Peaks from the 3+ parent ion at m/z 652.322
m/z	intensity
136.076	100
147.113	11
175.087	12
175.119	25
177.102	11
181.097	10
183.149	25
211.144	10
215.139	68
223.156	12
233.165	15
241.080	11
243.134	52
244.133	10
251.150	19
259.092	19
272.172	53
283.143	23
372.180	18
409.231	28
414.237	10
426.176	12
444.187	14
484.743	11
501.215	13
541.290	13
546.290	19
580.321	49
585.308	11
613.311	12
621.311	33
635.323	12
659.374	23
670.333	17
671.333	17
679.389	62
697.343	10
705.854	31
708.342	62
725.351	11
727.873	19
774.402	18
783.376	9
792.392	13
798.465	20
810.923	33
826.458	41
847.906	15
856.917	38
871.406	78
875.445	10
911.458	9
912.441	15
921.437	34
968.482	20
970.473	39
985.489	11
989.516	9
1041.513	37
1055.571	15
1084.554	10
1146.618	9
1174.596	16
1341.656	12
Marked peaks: 136.076 -> Y immonium, 175.119 -> y1, 215.139 -> a2, 241.080 -> int. EE-18, 243.134 -> b2, 259.092 -> int. EE, 372.180 -> b3, 414.237 -> int. LGDK, 501.215 -> b4, 585.308 -> y10^2, 621.311 -> y5, 671.333 -> b6, 708.342 -> y6, 727.873 -> y13^2, 792.392 -> y14^2, 847.906 -> y15-18^2, 856.917 -> y15^2, 871.406 -> y7, 912.441 -> y16-18^2, 921.437 -> y16^2, 970.473 -> y8, 985.489 -> b9, 1041.513 -> y9, 1084.554 -> b10, 1341.656 -> y12
Ranking:
  IEEELGDKAVYSGQNFR	99%
Modifications: none
Monoisotopic mass: 1953.9432 Da
Intensity explained: 51%
Bonds covered: 13 of 16
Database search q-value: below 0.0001
From protein: phosphopyruvate hydratase (Esi_0100_0065, D8LCB2)
Location: 458-474
Species: Ectocarpus siliculosus
Observed mass: 1953.944 Da
Residues the ladder does not order: G13-F16

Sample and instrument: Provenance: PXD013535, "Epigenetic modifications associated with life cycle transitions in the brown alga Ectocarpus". The biological material was derived from Ectocarpus siliculosus. Proteolytic enzyme: trypsin. Peptides were fragmented with HCD and the spectra were recorded on Q Exactive HF-X.